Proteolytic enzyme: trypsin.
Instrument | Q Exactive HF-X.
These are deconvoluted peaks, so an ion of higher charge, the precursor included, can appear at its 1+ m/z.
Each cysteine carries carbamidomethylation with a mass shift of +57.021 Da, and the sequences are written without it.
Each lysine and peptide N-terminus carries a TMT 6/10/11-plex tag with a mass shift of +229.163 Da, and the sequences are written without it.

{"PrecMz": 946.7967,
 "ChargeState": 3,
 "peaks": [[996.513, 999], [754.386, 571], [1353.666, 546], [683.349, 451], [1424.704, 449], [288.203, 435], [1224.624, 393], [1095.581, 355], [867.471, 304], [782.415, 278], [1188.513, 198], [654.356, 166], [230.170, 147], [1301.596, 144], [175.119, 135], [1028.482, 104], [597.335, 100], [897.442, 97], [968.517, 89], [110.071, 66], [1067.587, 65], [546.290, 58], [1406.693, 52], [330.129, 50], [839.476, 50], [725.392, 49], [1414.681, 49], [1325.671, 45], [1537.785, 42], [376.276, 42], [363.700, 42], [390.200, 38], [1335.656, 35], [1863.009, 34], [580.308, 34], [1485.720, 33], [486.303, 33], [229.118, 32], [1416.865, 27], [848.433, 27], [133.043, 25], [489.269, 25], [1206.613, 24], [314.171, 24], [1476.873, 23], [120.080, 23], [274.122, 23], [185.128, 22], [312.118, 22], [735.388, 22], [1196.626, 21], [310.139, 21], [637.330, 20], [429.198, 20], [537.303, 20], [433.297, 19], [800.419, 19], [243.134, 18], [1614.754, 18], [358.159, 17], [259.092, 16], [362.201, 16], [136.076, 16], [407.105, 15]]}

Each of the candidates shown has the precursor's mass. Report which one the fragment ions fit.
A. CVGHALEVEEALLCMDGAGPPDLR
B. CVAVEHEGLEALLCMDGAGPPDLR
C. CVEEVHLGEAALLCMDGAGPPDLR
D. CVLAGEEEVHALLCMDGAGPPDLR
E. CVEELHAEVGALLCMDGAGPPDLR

A
The number of matched b and y ions is 25 for A, 19 for B, 17 for C, 17 for D and 17 for E.

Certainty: 0.99
Assignments: 175.119 y1 +R; 288.203 y2 +L; 597.335 y5 +PPD; 654.356 y6 +G; 725.392 y7 +A; 782.415 y8 +G; 897.442 y9 +D; 1028.482 y10 +M; 1188.513 y11 +C; 1301.596 y12 +L; 1414.681 y13 +L; 1485.720 y14 +A; 1614.754 y15 +E; 390.200 b1 +C; 489.269 b2 +V; 546.290 b3 +G; 683.349 b4 +H; 754.386 b5 +A; 867.471 b6 +L; 996.513 b7 +E; 1095.581 b8 +V; 1224.624 b9 +E; 1353.666 b10 +E; 1424.704 b11 +A; 1537.785 b12 +L; 580.308 y5-NH3; 637.330 y6-NH3; 1206.613 b9-H2O; 1335.656 b10-H2O; 1406.693 b11-H2O; 362.201 a1; 839.476 a6; 968.517 a7; 1067.587 a8; 1196.626 a9; 1325.671 a10; 185.128 int(AL); 229.118 int(EV); 243.134 int(LE); 259.092 int(EE); 274.122 int(LC); 310.139 int(PPD); 312.118 int(EEA-H2O); 314.171 int(ALE); 330.129 int(EEA); 358.159 int(EVE); 407.105 int(CMD); 429.198 int(VEEA); 110.071 imm(H); 133.043 imm(C(cam)); 230.170 whole tag